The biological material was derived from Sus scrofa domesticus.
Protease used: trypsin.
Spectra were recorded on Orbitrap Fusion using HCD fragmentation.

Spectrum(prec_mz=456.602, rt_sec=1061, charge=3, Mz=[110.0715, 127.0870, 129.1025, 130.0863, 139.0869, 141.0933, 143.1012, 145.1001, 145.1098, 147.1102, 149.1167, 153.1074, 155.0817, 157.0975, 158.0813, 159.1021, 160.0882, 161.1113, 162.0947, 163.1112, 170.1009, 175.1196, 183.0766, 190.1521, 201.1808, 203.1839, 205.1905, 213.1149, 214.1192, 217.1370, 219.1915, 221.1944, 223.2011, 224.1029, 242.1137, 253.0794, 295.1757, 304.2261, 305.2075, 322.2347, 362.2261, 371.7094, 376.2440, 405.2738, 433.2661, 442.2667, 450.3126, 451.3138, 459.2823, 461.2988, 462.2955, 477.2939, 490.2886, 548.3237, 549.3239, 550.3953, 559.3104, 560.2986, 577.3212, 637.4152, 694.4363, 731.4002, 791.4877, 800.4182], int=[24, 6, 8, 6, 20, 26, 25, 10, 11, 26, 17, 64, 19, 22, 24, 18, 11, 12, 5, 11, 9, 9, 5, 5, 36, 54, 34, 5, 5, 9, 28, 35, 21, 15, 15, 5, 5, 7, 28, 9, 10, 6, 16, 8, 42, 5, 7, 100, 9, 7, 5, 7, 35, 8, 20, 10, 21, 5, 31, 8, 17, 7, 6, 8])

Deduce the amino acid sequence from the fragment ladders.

Precursor m/z 456.602, charge 3+, neutral mass 1366.784 Da.

y ions: C-terminus first, starting mass water plus a proton (19.018):
y1 451.3138: +432.2960 = K(+304.21)
y3 637.4152: +186.1014 = perhaps S + V (order unknown)
y4 694.4363: +57.0211 = G
y5 791.4877: +97.0514 = P
From the final y ion to the full peptide (MH+): 576.30 = a gap, not read here

b series (read from the N-terminus; start 1.007, a proton):
b1 433.2661: +432.2588 = Q with the terminal +304.21
b2 490.2886: +57.0225 = G
b3 577.3212: +87.0326 = S
b5 731.4002: +154.0790 = perhaps G + P (order unknown)
The gap from the last b ion to the whole peptide (MH+, less water) is 618.38, which corresponds to perhaps K(+304.21) + W (order unknown)

What the steps support is [+304.2054]-QGSPG{186.1014}K[+304.2054]; they leave the rest open.

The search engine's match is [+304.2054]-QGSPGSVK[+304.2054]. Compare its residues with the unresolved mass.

SV weighs 186.100, for the gap of 186.1014.
Whole peptide: calculated 1366.803 Da, measured 1366.784.

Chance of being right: 99%
Fragment ions: {"451.3138": "y1", "637.4152": "y3", "694.4363": "y4", "791.4877": "y5", "433.2661": "b1", "490.2886": "b2", "577.3212": "b3", "731.4002": "b5", "559.3104": "b3-H2O", "560.2986": "b3-NH3", "800.4182": "b6-H2O", "405.2738": "a1", "462.2955": "a2", "549.3239": "a3", "224.1029": "GSP-H2O internal", "242.1137": "GSP internal"}